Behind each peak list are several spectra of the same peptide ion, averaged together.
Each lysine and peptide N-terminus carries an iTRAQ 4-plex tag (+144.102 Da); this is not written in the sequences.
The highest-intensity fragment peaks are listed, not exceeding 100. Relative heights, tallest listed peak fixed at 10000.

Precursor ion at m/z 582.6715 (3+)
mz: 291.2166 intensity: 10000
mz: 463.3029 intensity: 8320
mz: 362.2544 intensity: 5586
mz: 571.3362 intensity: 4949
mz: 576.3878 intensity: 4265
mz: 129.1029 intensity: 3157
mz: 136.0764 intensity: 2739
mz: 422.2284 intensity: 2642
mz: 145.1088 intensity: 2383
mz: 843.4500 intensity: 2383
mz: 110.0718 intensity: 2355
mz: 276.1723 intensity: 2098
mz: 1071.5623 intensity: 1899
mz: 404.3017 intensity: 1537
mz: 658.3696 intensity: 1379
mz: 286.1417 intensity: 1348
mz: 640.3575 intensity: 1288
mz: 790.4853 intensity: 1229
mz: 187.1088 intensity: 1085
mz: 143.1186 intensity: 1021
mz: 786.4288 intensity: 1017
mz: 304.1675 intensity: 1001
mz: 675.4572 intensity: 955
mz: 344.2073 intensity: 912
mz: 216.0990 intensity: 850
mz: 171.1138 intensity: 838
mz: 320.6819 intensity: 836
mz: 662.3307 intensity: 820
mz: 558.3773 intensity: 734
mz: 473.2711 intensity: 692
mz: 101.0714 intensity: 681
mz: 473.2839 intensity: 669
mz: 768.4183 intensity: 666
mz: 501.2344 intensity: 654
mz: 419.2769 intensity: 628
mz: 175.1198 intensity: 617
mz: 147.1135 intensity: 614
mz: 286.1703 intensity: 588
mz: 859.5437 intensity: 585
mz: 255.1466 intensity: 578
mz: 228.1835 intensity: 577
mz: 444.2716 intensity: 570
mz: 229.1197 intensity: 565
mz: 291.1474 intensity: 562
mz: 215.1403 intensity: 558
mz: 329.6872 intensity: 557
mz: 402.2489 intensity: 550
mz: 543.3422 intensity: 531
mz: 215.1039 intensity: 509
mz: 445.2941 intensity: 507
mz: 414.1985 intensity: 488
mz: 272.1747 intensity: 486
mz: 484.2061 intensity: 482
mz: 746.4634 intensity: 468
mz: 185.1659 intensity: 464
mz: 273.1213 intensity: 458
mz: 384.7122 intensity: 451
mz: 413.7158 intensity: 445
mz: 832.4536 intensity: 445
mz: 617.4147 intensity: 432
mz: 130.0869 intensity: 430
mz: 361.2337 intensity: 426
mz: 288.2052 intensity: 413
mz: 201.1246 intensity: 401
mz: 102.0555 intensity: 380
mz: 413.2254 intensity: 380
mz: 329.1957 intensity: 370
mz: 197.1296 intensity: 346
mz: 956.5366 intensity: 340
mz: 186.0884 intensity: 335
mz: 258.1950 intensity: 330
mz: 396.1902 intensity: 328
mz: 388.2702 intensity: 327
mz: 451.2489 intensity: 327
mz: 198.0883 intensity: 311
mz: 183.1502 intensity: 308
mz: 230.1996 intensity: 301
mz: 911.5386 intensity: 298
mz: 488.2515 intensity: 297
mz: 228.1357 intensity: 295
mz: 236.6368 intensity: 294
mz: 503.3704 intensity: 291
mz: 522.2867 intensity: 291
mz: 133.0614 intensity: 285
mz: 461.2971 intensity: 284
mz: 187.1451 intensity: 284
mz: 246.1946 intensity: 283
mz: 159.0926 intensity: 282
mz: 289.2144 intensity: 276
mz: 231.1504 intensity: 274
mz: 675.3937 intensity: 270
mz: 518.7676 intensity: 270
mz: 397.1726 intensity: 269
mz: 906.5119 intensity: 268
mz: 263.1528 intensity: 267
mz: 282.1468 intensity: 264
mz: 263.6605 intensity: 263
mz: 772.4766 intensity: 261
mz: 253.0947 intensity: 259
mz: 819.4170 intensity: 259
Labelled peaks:
ion	m/z
Imm-Q	101.0714
GL-28 internal	143.1186
whole tag	145.1088
GL internal	171.1138
QG internal	186.0884
VS internal	187.1088
LT-28 internal	187.1451
LT-18 internal	197.1296
SQ-18 internal	198.0883
LD-28 internal	201.1246
DV internal	215.1039
LT internal	215.1403
SQ internal	216.0990
QV internal	228.1357
LD internal	229.1197
SQG internal	273.1213
GLD internal	286.1417
y1	291.2166
b2	344.2073
y2	362.2544
QGLD internal	414.1985
a3	444.2716
y3-18	445.2941
y3	463.3029
a4	543.3422
y4-18	558.3773
b4	571.3362
y4	576.3878
b5-18	640.3575
b5	658.3696
y5	675.4572
b6-18	768.4183
y6-18	772.4766
b6	786.4288
y6	790.4853
b7	843.4500
b8	956.5366
b9	1071.5623
Match: AQQVSQGLDVLTAK (99%)
PTMs: only the fixed ones | Molecular formula: C70[13C]6H132N20[15N]2O24 | Theoretical neutral mass: 1744.9927 Da | Matched intensity: 61% | Backbone bonds with an ion: 11 of 13 | Order not fixed by the main ion series: A1-Q2, Q3-V4

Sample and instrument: The specimen is from Plasmodium falciparum. Fragmentation used: HCD.